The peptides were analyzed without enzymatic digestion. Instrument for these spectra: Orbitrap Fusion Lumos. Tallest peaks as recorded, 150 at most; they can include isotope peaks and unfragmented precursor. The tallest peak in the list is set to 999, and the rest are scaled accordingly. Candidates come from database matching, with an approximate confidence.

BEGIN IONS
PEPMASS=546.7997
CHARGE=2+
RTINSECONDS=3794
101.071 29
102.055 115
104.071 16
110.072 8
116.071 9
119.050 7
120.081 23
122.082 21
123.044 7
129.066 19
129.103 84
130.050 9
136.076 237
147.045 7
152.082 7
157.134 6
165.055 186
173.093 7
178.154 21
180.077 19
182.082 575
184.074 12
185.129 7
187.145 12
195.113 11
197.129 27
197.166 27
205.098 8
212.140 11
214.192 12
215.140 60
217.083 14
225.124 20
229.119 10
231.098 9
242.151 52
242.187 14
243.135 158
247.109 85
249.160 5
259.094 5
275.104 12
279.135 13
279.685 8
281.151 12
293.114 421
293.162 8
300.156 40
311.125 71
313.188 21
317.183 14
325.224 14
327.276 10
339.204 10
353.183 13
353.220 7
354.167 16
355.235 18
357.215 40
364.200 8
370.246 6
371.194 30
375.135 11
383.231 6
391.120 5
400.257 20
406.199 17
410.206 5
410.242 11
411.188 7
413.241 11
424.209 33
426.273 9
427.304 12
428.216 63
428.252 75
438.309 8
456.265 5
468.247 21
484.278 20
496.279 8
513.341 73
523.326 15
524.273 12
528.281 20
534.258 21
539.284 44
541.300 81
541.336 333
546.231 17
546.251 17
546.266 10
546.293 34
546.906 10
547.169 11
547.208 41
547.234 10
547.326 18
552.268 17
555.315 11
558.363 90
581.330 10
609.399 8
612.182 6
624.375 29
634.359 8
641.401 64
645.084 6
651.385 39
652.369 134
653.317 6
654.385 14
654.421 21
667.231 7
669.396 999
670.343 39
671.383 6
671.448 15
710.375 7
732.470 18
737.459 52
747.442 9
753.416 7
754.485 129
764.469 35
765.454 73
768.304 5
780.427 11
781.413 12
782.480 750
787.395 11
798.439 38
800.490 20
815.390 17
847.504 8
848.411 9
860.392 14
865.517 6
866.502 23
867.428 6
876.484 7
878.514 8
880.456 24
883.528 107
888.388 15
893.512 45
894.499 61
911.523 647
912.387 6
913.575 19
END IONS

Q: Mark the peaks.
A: 182.082 is y1 +Y | 311.125 is y2 +E | 424.209 is y3 +L | 552.268 is y4 +Q | 242.187 is b2 +KI | 357.215 is b3 +D | 428.252 is b4 +A | 541.336 is b5 +L | 669.396 is b6 +Q | 782.480 is b7 +L | 911.523 is b8 +E | 456.265 is b8(2+) | 293.114 is y2-H2O | 406.199 is y3-H2O | 534.258 is y4-H2O | 339.204 is b3-H2O | 410.242 is b4-H2O | 523.326 is b5-H2O | 651.385 is b6-H2O | 652.369 is b6-NH3 | 764.469 is b7-H2O | 765.454 is b7-NH3 | 383.231 is b7-NH3(2+) | 893.512 is b8-H2O | 894.499 is b8-NH3 | 214.192 is a2 | 400.257 is a4 | 513.341 is a5 | 641.401 is a6 | 754.485 is a7 | 883.528 is a8 | 157.134 is AL-CO internal | 185.129 is AL internal | 215.140 is LE-CO internal | 225.124 is LE-H2O internal | 229.119 is ID internal | 242.151 is LQ internal | 243.135 is LE internal | 300.156 is IDA internal | 313.188 is ALQ internal | 353.183 is QLE-H2O internal | 355.235 is LQL internal | 371.194 is QLE internal | 413.241 is IDAL internal | 426.273 is ALQL internal | 428.216 is DALQ internal | 484.278 is LQLE internal | 101.071 is immonium Q | 102.055 is immonium E | 136.076 is immonium Y

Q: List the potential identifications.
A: {"KIDALQLEY": "99%"}

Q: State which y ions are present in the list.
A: y1, y2, y3 and y4.

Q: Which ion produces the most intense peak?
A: m/z 669.396 is b6: the first 6 residues (KIDALQ), charge 1+.

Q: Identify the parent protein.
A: BRCA1-associated protein (BRAP, Q7Z569), residues 400 to 408.

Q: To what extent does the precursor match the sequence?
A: By calculation the m/z is 546.8004, which means an error of -1.3 ppm.